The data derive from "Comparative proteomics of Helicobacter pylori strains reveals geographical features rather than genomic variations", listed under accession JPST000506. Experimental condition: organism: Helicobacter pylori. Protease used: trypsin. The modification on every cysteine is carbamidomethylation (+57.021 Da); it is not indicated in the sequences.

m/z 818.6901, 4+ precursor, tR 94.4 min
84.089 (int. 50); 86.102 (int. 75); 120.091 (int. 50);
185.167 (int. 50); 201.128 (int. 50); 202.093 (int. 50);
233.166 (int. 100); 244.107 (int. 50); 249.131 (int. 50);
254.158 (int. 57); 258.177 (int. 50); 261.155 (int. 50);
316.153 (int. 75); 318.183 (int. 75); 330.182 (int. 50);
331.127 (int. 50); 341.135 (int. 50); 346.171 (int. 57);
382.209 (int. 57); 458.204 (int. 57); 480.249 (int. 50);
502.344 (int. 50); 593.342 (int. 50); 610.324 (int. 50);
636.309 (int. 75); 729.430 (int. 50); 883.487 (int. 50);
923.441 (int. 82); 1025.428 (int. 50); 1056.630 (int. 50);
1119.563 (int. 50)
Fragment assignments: 233.166 (a2), 923.441 (y8), 316.153 (int. LSD), 318.183 (b3), 261.155 (b2), 331.127 (int. SDQ), 480.249 (y4)
Interpretation: FLGLVTLQEALSHSLNLATINLSDQLGFEK, 0.60